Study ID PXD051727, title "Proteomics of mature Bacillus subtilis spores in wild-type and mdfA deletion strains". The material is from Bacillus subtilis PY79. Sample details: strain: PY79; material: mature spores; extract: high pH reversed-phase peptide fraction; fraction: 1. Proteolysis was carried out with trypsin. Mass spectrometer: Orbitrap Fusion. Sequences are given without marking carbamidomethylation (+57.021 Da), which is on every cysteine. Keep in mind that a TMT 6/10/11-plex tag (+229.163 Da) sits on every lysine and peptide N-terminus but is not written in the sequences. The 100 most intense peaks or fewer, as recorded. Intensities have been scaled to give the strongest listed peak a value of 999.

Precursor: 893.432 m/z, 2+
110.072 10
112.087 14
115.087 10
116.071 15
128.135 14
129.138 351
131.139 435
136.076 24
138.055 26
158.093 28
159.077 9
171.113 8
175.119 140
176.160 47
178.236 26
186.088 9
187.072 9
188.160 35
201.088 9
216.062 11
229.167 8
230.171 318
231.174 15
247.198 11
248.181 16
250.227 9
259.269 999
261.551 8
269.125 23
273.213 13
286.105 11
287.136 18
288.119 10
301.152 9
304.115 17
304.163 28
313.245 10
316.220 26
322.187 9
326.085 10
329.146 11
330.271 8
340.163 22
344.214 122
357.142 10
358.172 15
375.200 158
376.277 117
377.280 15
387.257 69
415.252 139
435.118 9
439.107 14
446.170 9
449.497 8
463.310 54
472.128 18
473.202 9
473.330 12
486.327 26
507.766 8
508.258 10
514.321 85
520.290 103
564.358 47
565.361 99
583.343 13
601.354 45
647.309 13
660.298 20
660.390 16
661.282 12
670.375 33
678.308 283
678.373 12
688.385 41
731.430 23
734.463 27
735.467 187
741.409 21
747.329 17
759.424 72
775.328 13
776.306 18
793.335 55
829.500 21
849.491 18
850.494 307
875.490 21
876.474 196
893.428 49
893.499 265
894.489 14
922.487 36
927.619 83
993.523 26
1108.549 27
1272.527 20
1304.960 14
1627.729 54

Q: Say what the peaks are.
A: 112.09 imm(R-17); 128.14 reporter ion; 129.14 reporter ion; 131.14 reporter ion; 136.08 imm(Y); 158.09 y_1-17; 175.12 y_1; 230.17 tag ion; 231.17 tag ion M+1; 286.11 int(N(+0.98)ST-18); 287.14 y_2-17; 288.12 int(TDA); 304.12 int(N(+0.98)ST); 304.16 y_2; 316.22 a_1; 344.21 b_1; 358.17 y_3-17; 375.20 y_3; 387.26 a_2; 415.25 b_2; 473.20 y_4-17; 486.33 a_3; 514.32 b_3; 583.34 b_4-18; 601.35 b_4; 660.30 y_6-18; 660.39 a_5; 661.28 y_6-17; 670.38 b_5-18; 678.31 y_6; 688.39 b_5; 731.43 a_6; 741.41 b_6-18; 759.42 b_6; 775.33 y_7-18; 776.31 y_7-17; 793.34 y_7; 893.43 parent(2+); 894.49 a_7; 922.49 b_7; 993.52 b_8; 1108.55 b_9; 1272.53 y_12

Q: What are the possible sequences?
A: NAVSSAYAN(+0.98)STDAER
Probability: 90%